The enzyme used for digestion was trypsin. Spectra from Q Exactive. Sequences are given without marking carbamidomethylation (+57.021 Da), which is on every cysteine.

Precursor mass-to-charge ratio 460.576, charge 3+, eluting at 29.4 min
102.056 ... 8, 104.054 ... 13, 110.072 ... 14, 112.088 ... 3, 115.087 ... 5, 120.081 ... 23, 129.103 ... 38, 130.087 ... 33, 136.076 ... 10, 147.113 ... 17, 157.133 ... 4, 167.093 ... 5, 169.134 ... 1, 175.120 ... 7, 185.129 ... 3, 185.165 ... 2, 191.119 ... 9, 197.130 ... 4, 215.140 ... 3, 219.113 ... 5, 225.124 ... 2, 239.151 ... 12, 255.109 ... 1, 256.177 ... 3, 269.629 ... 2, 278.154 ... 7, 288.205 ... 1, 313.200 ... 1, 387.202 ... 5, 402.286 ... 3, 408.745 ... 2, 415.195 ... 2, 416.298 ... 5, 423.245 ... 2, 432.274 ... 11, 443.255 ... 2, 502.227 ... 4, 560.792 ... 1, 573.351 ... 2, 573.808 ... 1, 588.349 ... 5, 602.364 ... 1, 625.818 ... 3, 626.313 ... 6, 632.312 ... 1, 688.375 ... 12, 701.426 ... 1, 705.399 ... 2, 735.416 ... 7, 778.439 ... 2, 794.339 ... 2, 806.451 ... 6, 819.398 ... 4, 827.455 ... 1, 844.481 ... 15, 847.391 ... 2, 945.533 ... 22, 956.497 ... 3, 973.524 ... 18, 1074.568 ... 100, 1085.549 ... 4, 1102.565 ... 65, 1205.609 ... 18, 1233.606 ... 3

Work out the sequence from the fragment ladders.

From precursor m/z 460.576 and charge 3+, the neutral mass comes to 1378.706 Da.

b series, read from the N-terminus, beginning at a proton (1.007):
b2 256.177: +255.170 = a gap, perhaps R + V
b3 313.200: +57.023 = G
b5 573.351: +260.151 = a gap, perhaps F + L/I
b6 688.375: +115.024 = D
b7 844.481: +156.106 = R
b8 973.524: +129.043 = E
b9 1102.565: +129.041 = E
b10 1233.606: +131.041 = M
From: last b ion; to: whole peptide (MH+ - H2O); difference: 128.10 = K

Partial sequence: [gap 255.170]G[gap 260.151]DREEMK.

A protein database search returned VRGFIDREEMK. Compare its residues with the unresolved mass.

The gap of 255.170 is VR, calculated 255.170.
The gap of 260.151 is FI, calculated 260.152.
Peptide mass: 1378.703 Da (calculated).

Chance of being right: 99%
What each peak is: 147.113 y1 | 278.154 y2 | 256.177 b2 | 313.200 b3 | 573.351 b5 | 688.375 b6 | 844.481 b7 | 973.524 b8 | 1102.565 b9 | 1233.606 b10 | 129.103 y1-H2O | 130.087 y1-NH3 | 632.312 y10-NH3^2+ | 239.151 b2-NH3 | 827.455 b7-NH3 | 956.497 b8-NH3 | 945.533 a8 | 1074.568 a9 | 1205.609 a10 | 415.195 int(REE) | 102.056 immonium E | 104.054 immonium M | 112.088 immonium R-NH3 | 120.081 immonium F
Looks chimeric with: IAFADVKR (2+, m/z 460.27): 175.120 y1 | 185.129 b2 | 402.286 y3 | 588.349 y5 | 735.416 y6 | 806.451 y7